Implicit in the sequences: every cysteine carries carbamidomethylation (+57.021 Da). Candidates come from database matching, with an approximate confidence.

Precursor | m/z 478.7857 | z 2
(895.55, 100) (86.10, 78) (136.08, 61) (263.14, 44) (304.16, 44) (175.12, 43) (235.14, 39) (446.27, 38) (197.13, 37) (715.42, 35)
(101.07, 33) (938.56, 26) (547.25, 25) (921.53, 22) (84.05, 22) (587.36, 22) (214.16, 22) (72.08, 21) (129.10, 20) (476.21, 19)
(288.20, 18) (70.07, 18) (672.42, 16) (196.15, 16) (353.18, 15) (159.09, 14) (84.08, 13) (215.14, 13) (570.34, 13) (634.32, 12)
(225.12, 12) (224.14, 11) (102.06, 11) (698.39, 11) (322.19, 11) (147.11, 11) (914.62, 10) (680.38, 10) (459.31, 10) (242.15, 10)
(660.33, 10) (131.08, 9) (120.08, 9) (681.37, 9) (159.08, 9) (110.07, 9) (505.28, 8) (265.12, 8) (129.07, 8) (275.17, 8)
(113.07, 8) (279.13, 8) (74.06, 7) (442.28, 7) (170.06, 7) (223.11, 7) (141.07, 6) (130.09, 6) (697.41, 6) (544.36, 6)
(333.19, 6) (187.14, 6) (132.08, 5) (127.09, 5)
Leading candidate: LQQLK(carb)QR, high, 85%; else other, very low, 15%
Mods: carbamylation on K5
Formula: C40H73N15O12
Monoisotopic mass: 955.5563 Da
Mass error: +0.6 ppm
Explained intensity: 28%
Backbone bonds with an ion: 3 of 6
Organism: Enterobacter cloacae
Order not shown by the fragments: L1-Q2, L4-Q6
Fragment annotation: Imm-Q-17 at 84.05, Imm-L/I at 86.10, Imm-Q at 101.07, y1 at 175.12, a2 at 214.16, b2-18 at 224.14, b2-17 at 225.12, b2 at 242.15, b3-17 at 353.18, y4-17 at 570.34, y4 at 587.36, y5-17 at 698.39, y5 at 715.42

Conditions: Species: Enterobacter cloacae. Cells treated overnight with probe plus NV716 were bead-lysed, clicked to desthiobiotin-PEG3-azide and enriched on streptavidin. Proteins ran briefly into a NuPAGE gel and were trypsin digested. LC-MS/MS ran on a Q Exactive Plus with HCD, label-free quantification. Sample details: strain: ATCC 23355; material: cell lysate; extract: streptavidin enrichment of click-labelled proteins. The peptides result from digestion with trypsin. MS used: Q Exactive Plus. Note that fragments of known charge are reported as if singly charged.